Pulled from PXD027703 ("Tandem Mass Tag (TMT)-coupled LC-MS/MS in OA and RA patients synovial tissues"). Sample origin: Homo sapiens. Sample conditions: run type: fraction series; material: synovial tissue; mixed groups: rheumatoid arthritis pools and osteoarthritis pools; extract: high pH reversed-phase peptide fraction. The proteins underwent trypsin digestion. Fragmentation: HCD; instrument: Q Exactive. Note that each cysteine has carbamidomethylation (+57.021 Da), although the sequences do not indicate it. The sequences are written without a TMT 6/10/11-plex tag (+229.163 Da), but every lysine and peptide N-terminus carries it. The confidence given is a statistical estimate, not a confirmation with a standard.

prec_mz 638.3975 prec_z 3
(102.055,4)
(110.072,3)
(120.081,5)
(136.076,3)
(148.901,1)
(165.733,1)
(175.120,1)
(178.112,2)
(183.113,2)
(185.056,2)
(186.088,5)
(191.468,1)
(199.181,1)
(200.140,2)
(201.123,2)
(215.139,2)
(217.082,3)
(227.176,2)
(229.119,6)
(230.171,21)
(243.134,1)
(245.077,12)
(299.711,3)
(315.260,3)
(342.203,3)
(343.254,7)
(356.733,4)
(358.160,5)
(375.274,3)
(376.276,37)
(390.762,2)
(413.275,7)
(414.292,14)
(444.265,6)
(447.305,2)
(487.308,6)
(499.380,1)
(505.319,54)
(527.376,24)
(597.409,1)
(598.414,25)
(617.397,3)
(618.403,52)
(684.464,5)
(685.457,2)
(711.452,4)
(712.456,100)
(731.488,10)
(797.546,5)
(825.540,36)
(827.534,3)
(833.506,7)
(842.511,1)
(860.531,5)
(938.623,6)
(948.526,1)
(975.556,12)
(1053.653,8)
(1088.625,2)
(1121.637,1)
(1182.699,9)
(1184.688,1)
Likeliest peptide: IAIANIIDEIIEK
ID confidence: 99%
Molecular formula: C82[13C]8H155N17[15N]2O25
Calculated monoisotopic mass: 1912.1651 Da
Mass error: +2.9 ppm
Bond coverage: 12 of 12
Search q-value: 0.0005
Protein match: Apolipoprotein B-100 (APOB, P04114)
Precursor neutral mass: 1912.171 Da
Marked peaks:
- 102.055: imm E
- 186.088: internal-AN
- 199.181: internal-II-28
- 201.123: internal-ID-28
- 215.139: internal-EI-28
- 217.082: internal-DE-28
- 227.176: internal-II
- 229.119: internal-ID
- 230.171: whole tag
- 243.134: internal-EI
- 245.077: internal-DE
- 315.260: a1
- 342.203: internal-IID
- 343.254: b1
- 358.160: internal-IDE
- 376.276: y1
- 414.292: b2
- 487.308: y2-18
- 499.380: a3
- 505.319: y2
- 527.376: b3
- 598.414: b4
- 618.403: y3
- 684.464: a5
- 712.456: b5
- 731.488: y4
- 797.546: a6
- 825.540: b6
- 860.531: y5
- 938.623: b7
- 975.556: y6
- 1053.653: b8
- 1182.699: b9